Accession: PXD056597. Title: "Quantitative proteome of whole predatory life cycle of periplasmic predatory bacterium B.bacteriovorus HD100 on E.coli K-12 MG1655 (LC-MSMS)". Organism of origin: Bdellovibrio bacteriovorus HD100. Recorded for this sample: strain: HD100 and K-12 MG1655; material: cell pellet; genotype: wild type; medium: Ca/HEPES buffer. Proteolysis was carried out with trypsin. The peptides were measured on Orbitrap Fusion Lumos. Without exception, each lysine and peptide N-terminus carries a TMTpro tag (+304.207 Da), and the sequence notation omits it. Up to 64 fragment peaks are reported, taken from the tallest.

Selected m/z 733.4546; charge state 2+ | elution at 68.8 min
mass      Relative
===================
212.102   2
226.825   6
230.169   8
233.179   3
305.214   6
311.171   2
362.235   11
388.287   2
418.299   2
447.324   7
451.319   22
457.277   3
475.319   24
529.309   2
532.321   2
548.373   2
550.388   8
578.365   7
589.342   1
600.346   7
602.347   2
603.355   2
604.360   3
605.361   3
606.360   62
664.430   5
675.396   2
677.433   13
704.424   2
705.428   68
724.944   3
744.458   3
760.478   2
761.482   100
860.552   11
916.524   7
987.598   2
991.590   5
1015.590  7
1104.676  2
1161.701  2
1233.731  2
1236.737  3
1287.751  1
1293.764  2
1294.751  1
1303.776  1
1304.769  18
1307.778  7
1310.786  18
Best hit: GLMVPNVK
Match confidence: 0.99
Modifications: only the fixed ones
Theoretical neutral mass: 1464.8984 Da
Share of listed intensity explained: 78%
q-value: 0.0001
Protein match: Dihydrolipoyllysine-residue succinyltransferase component of 2-oxoglutarate dehydrogenase complex (sucB, Q6MJP1)
Residues: 292-299
Residues whose order the peaks leave open: none
Labelled peaks:
212.102  PN internal
305.214  intact tag
311.171  VPN internal
362.235  b1
447.324  a2
451.319  y1
475.319  b2
550.388  y2
578.365  a3
606.360  b3
664.430  y3
677.433  a4
705.428  b4
724.944  precursor-NH3^2
744.458  y4-NH3
761.482  y4
860.552  y5
916.524  b6
987.598  a7
991.590  y6
1015.590  b7
1104.676  y7